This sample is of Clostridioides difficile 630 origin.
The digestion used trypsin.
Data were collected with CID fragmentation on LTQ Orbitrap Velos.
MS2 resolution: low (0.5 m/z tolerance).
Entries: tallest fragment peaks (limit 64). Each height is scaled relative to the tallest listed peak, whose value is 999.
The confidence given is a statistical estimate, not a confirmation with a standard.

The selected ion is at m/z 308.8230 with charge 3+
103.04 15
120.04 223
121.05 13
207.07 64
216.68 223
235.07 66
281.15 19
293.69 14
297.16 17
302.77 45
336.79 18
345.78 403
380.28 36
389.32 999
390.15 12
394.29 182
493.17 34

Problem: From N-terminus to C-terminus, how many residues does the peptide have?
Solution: 7 residues long.

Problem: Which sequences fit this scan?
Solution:
- FSEETRR, secure

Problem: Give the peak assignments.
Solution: 216.68 (y(3)++), 345.78 (y(5)++), 389.32 (y(6)++), 235.07 (b(2)), 493.17 (b(4)), 380.28 (y(6)-H2O++), 207.07 (a(2)), 302.77 (prec-H2O+++), 120.04 (immonium F)

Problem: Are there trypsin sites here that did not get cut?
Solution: 1; cleavage was missed after R6.

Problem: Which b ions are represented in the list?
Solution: b2 and b4.

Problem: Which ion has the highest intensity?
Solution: m/z 389.32, ion y(6)++, the last 6 residues (SEETRR), charge 2+.

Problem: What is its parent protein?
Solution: Chaperonin GroEL (groEL, Q18CT5), residues 7 to 13.